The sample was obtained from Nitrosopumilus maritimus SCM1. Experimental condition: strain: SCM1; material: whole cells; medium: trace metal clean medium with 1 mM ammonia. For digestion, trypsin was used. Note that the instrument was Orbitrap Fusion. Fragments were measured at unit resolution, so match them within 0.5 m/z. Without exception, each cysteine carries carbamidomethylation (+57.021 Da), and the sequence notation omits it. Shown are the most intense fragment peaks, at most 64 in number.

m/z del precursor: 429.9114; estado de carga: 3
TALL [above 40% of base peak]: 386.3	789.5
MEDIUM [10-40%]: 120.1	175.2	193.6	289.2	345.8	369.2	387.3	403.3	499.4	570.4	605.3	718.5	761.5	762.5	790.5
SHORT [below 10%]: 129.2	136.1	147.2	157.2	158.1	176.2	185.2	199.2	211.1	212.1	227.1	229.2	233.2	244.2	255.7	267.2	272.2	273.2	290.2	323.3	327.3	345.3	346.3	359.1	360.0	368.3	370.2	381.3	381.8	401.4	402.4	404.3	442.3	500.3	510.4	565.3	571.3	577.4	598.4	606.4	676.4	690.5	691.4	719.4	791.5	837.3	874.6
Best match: GIRDYLAIPNR
Confidence in the match: 0.99
Next best: n/a
Theoretical neutral mass: 1286.7095 Da
Precursor mass error: +2.2 ppm
Explained intensity: 65%
Bonds covered: 8 of 10
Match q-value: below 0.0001
Organism: Nitrosopumilus maritimus
Residues the ladder does not order: G1-R3
Ion assignments: 175.2 [y(1)+] | 289.2 [y(2)+] | 386.3 [y(3)+] | 193.6 [y(3)++] | 499.4 [y(4)+] | 570.4 [y(5)+] | 327.3 [b(3)+] | 442.3 [b(4)+] | 605.3 [b(5)+] | 718.5 [b(6)+] | 789.5 [b(7)+] | 157.2 [y(1)-H2O+] | 272.2 [y(2)-NH3+] | 368.3 [y(3)-H2O+] | 369.2 [y(3)-NH3+] | 761.5 [a(7)+] | 136.1 [Y immonium] | 370.2 [y(3)-NH3+ 13C] | 387.3 [y(3)+ 13C] | 571.3 [y(5)+ 13C] | 606.4 [b(5)+ 13C] | 719.4 [b(6)+ 13C] | 790.5 [b(7)+ 13C]